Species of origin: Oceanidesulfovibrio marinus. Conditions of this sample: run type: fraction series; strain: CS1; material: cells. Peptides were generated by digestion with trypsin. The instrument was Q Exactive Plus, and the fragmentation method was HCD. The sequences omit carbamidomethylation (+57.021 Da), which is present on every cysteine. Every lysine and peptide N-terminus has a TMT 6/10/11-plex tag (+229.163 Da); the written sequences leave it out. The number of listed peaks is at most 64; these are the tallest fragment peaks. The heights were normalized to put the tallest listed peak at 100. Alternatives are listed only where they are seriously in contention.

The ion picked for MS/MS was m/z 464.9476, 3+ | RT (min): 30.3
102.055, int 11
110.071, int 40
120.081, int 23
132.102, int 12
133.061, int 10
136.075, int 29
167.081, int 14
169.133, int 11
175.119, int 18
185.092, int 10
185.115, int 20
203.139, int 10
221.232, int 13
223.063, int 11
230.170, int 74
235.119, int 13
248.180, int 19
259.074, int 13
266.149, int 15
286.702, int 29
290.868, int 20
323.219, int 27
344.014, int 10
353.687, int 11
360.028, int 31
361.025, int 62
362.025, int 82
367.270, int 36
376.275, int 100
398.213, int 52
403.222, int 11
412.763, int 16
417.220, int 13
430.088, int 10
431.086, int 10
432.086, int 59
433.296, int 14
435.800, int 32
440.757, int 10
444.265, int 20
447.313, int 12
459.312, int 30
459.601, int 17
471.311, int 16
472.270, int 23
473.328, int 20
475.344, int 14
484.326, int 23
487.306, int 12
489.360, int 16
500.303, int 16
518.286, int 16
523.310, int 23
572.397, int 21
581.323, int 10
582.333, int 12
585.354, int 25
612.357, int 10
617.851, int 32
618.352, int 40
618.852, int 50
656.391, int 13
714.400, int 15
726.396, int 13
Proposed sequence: NQLATIM[+15.9949]K (good)
Calculated monoisotopic mass: 1391.8212 Da
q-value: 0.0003
Measured neutral mass: 1391.821 Da
Stretches of unproven order: N1-Q2, T5-I6
Marked peaks: y1 376.275; whole tag 230.170; y2-CH4SO 459.312; b3 585.354; y2 523.310; b2 472.270; y3-CH4SO 572.397; b4 656.391